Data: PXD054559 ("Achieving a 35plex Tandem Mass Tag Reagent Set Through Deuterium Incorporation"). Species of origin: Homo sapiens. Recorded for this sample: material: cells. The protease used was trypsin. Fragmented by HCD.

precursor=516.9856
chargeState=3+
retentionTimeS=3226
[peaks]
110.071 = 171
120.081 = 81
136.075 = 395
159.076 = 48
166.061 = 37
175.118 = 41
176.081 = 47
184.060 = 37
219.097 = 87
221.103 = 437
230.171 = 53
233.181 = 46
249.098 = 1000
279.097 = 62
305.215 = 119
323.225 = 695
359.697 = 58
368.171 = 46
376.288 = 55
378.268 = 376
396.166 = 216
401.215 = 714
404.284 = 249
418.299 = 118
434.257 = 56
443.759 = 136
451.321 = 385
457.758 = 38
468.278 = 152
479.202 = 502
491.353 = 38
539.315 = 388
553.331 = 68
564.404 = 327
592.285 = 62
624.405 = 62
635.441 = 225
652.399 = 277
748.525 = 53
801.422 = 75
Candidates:
1. (+304.21)-FYGELALK(+304.21) - probable
Modified residues: a TMTpro tag on the N-terminus and a TMTpro tag on K8; Calculated monoisotopic mass: 1547.9209 Da; Precursor mass error: +9.1 ppm; Bond coverage: 4 of 7; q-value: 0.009; Source protein: DNA-dependent protein kinase catalytic subunit (PRKDC, P78527); Protein's organism: Homo sapiens
Annotated peaks:
mz,ion
120.081,imm. F
136.075,imm. Y
305.215,intact tag
451.321,y1
564.404,y2
635.441,y3
748.525,y4